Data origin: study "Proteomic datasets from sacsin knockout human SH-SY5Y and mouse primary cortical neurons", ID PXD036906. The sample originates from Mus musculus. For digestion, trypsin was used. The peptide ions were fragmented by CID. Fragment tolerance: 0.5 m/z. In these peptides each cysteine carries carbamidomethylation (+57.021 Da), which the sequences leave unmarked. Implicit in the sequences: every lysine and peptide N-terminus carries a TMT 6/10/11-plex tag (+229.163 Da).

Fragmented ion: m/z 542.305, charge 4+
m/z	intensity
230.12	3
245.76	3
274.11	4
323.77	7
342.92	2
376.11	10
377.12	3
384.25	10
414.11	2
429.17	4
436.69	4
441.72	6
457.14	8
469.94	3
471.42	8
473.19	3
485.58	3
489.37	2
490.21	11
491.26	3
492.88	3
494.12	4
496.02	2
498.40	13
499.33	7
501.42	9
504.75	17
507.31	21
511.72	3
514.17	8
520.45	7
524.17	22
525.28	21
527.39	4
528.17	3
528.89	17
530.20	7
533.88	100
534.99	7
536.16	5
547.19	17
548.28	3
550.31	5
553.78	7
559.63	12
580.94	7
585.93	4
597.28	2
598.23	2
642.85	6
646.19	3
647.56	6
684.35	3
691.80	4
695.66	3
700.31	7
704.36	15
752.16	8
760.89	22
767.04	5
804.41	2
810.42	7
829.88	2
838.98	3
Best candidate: TYSWDNAQVILVGNK
Estimated probability: 50%
Other candidates: TYSWDNAQVLLVGNK, probability 50%
Neutral mass: 2165.191 Da
Fragment assignments (best match): 376.11 y1+, 490.21 y2+, 547.19 y3+, 646.19 y4+, 494.12 b2+, 384.25 b4++, 533.88 b7++, 704.36 b10++, 760.89 b11++, 377.12 y1+ isotope, 491.26 y2+ isotope, 548.28 y3+ isotope